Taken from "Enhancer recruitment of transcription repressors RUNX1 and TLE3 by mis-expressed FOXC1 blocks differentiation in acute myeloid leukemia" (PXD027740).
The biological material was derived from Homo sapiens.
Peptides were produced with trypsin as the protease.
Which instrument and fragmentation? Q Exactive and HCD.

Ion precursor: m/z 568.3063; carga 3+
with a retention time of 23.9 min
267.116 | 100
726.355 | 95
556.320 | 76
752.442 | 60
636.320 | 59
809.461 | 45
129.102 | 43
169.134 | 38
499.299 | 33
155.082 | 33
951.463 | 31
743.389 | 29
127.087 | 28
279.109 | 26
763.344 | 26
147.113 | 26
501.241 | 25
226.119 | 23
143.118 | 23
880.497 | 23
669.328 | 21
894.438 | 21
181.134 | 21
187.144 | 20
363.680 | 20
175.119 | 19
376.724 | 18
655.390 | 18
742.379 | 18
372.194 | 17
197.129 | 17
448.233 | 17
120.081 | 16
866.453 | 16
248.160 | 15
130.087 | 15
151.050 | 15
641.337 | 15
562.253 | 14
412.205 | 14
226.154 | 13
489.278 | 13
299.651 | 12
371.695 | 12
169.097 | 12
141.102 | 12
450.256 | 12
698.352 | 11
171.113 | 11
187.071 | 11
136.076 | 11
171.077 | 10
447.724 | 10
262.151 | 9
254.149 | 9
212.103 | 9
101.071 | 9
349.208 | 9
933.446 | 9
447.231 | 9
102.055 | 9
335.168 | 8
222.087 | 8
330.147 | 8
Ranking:
1. RGETGPAGPAGPVGPVGAR 99%
Mods: none; Formula: C72H119N25O23; Theoretical neutral mass: 1701.8911 Da; Precursor error: +3.5 ppm; Cleavages seen: 11 of 18; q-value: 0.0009; Protein's organism: Homo sapiens; Neutral mass: 1701.897 Da; Peptide ends: one end was not made by the enzyme; Residues the ladder does not order: R1-G5, P15-A18
Peak labels: 726.355 (b8), 556.320 (y6), 752.442 (y8), 809.461 (y9), 499.299 (y5), 951.463 (b11), 501.241 (b5), 226.119 (int(GPA)), 880.497 (y10), 669.328 (b7), 894.438 (b10), 363.680 (b8²⁺), 175.119 (y1), 376.724 (y8²⁺), 655.390 (y7), 866.453 (a10), 641.337 (a7), 412.205 (b9²⁺), 489.278 (y11²⁺), 299.651 (b6²⁺), 447.724 (b10²⁺), 254.149 (int(GPV)), 933.446 (b11-H2O), 102.055 (Imm-E), 335.168 (b7²⁺)